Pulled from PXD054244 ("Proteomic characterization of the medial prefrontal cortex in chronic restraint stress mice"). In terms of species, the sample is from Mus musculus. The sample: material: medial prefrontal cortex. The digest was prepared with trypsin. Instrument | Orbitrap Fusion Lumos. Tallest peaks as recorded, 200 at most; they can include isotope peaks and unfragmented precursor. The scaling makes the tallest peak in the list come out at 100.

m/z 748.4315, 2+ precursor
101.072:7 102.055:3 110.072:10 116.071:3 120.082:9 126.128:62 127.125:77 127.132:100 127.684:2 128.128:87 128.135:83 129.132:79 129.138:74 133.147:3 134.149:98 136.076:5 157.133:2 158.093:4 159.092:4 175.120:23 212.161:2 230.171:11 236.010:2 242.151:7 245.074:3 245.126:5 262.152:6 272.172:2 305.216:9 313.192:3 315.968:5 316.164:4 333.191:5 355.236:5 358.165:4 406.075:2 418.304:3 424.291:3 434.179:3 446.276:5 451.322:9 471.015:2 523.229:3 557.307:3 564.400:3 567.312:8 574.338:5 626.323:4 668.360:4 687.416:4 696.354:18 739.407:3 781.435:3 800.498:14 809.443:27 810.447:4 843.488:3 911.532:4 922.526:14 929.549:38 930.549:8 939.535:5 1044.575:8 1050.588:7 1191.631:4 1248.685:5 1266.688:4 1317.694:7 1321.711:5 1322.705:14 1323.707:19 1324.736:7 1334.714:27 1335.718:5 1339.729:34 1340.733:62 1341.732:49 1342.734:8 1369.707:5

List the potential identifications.
[TMTpro]-FDELLQLASR, high

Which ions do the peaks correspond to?
* 101.072 = imm. Q
* 102.055 = imm. E
* 120.082 = imm. F
* 126.128 = reporter
* 127.125 = reporter
* 127.132 = reporter
* 128.128 = reporter
* 128.135 = reporter
* 129.132 = reporter
* 129.138 = reporter
* 133.147 = reporter
* 134.149 = reporter
* 158.093 = y(1)-17
* 175.120 = y(1)
* 242.151 = int. LQ
* 245.126 = y(2)-17
* 262.152 = y(2)
* 305.216 = intact tag
* 316.164 = y(3)-17
* 333.191 = y(3)
* 355.236 = int. LLQ
* 358.165 = int. DEL
* 424.291 = a(1)
* 446.276 = y(4)
* 557.307 = y(5)-17
* 567.312 = b(2)
* 574.338 = y(5)
* 668.360 = a(3)
* 687.416 = y(6)
* 696.354 = b(3)
* 800.498 = y(7)
* 809.443 = b(4)
* 810.447 = b(4) 13C
* 911.532 = y(8)-18
* 922.526 = b(5)
* 929.549 = y(8)
* 930.549 = y(8) 13C
* 1044.575 = y(9)
* 1050.588 = b(6)